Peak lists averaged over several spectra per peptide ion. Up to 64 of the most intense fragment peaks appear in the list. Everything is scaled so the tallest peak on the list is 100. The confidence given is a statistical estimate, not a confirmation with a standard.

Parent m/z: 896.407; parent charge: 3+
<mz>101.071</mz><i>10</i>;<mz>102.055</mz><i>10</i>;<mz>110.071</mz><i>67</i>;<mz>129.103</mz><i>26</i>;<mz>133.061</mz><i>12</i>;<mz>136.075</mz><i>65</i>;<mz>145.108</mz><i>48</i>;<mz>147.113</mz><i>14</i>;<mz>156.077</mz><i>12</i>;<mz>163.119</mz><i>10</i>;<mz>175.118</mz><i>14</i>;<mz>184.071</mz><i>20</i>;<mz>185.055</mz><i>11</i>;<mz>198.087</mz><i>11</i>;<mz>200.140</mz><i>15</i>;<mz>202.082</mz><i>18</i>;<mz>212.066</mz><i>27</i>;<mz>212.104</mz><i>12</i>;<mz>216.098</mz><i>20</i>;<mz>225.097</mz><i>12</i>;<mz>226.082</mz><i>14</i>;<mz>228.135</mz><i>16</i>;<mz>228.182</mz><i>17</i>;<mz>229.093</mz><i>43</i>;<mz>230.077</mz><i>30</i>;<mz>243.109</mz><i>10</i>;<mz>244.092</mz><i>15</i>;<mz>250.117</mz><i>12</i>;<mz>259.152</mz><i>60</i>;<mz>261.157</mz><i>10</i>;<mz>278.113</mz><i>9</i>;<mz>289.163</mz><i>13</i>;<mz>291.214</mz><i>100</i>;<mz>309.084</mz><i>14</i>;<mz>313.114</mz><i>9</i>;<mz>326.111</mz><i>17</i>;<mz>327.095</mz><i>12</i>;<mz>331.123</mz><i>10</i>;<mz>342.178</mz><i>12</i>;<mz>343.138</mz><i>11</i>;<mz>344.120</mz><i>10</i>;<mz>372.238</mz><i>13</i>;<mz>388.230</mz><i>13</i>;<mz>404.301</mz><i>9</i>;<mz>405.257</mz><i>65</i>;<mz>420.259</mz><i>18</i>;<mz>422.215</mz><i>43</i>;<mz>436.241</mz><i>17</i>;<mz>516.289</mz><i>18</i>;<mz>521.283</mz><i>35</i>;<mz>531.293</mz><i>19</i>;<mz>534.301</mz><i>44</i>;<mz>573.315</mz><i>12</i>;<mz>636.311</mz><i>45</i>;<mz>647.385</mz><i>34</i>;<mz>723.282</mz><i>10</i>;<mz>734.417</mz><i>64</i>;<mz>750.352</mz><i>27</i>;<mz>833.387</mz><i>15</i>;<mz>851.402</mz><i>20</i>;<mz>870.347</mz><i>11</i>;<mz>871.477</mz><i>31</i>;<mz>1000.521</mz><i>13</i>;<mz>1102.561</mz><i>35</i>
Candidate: (itraq4)-NYVDNTYDNNSNEEHSIENK(itraq4) (0.99)
Elemental formula: C106[13C]6H167N31[15N]2O44 | Calculated monoisotopic mass: 2686.1987 Da | Matched intensity: 70% | Order not shown by the fragments: Y7-E13
Ion assignments: 291.214 -> y1, 405.257 -> y2, 534.301 -> y3, 647.385 -> y4, 734.417 -> y5, 871.477 -> y6, 436.241 -> y6²⁺, 1000.521 -> y7, 259.152 -> b1, 422.215 -> b2, 521.283 -> b3, 636.311 -> b4, 750.352 -> b5, 851.402 -> b6, 388.230 -> y2-NH3, 516.289 -> y3-H2O, 833.387 -> b6-H2O, 184.071 -> internal-NS-H2O, 198.087 -> internal-NT-H2O, 202.082 -> internal-NS, 216.098 -> internal-NT, 225.097 -> internal-HS, 226.082 -> internal-NE-H2O, 229.093 -> internal-NN, 230.077 -> internal-DN, 244.092 -> internal-NE, 313.114 -> internal-DNT-H2O, 331.123 -> internal-DNT, 344.120 -> internal-DNN, 102.055 -> imm(E), 110.071 -> imm(H), 136.075 -> imm(Y), 145.108 -> cleaved tag

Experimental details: The sample is from Plasmodium falciparum. These are HCD spectra.